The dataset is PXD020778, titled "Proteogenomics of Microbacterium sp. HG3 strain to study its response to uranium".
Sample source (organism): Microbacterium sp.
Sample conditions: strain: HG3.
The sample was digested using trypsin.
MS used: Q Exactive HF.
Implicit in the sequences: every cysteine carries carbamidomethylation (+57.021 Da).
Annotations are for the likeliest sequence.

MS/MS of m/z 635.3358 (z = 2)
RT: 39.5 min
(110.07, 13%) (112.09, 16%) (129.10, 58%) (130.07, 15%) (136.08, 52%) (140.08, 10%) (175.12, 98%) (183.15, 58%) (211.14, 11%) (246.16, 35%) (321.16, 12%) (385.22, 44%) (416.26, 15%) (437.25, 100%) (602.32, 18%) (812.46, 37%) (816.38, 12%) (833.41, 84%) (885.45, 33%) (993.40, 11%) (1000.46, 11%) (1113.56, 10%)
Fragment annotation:
  112.09 imm R-NH3
  136.08 imm Y
  175.12 y1
  321.16 y2-NH3
  385.22 b3
  437.25 y3
  816.38 b7-NH3
  833.41 b7
  885.45 y7
  1113.56 y9
Peptide call: RIDAVYDVYR - very high
Mods: none | Share of listed intensity explained: 61% | Bonds covered: 4 of 9 | Observed mass: 1268.657 Da